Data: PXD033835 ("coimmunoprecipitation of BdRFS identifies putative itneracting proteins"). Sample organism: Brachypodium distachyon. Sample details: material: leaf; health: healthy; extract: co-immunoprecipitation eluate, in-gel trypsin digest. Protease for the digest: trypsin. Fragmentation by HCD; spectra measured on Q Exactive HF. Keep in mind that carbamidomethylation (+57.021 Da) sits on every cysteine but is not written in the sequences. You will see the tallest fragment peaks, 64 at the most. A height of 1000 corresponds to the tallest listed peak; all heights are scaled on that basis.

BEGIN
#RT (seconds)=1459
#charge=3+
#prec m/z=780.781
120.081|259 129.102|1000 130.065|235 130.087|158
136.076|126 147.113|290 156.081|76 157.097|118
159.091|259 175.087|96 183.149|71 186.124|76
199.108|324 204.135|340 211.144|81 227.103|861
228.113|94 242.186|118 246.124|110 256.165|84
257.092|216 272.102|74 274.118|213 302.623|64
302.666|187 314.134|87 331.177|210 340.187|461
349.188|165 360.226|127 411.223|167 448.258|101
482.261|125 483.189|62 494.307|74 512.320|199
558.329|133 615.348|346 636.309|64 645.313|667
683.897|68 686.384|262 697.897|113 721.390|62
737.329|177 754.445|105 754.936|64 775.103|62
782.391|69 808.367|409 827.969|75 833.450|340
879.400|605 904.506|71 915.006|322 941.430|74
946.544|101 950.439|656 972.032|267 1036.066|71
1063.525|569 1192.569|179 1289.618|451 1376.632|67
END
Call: VGLKNPNRPIASFIFAGPTGVGK (prob. 0.99)
Formula: C108H174N30O28 | Calculated mass: 2339.3114 Da | Cleavages seen: 12 of 22 | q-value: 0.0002 | Precursor neutral mass: 2339.321 Da | Order not shown by the fragments: V1-G2, P6-F13, P18-T19, G20-V21
Explained peaks: {"120.081": "imm(F)", "129.102": "a2", "130.087": "y1-NH3", "147.113": "y1", "157.097": "b2", "186.124": "y2-H2O", "204.135": "y2", "242.186": "a3", "360.226": "y4", "494.307": "b5-H2O", "512.320": "b5", "558.329": "y6", "615.348": "y7", "686.384": "y8", "697.897": "b13 2+", "754.445": "b14 2+", "775.103": "p-NH3 3+", "827.969": "b15 2+", "833.450": "y9", "915.006": "y18 2+", "946.544": "y10", "972.032": "y19 2+", "1036.066": "y20 2+"}